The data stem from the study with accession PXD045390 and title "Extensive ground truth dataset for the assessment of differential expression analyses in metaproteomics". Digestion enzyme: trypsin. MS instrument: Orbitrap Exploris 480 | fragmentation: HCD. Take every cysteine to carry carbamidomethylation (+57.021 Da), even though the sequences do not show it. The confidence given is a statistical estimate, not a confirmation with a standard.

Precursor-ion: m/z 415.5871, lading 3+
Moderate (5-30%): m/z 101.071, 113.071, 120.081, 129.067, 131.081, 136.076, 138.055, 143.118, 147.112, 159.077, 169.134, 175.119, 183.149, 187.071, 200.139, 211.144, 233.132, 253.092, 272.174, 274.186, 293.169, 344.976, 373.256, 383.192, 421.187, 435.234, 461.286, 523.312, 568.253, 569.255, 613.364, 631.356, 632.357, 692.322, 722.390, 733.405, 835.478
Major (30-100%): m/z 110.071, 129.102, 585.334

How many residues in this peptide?
11 amino acid residues.

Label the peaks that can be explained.
y1+ +R = 175.119, y5+ = 585.334, y5++ = 293.169, y6+ +H = 722.390, y7+ +L = 835.478, y9++ +PL = 523.312, b2+ +AK = 200.139, internal-PLLH = 461.286, immonium H = 110.071

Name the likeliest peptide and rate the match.
AKPLLHPAIER (99%)

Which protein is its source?
Uncharacterized protein (RL0950, Q1MKQ7, Rhizobium johnstonii), residues 22 to 32; it is shared, with other genes numbering 1.

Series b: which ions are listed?
b2.

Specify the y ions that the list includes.
y1, y5, y6, y7 and y9.

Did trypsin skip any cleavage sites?
Zero.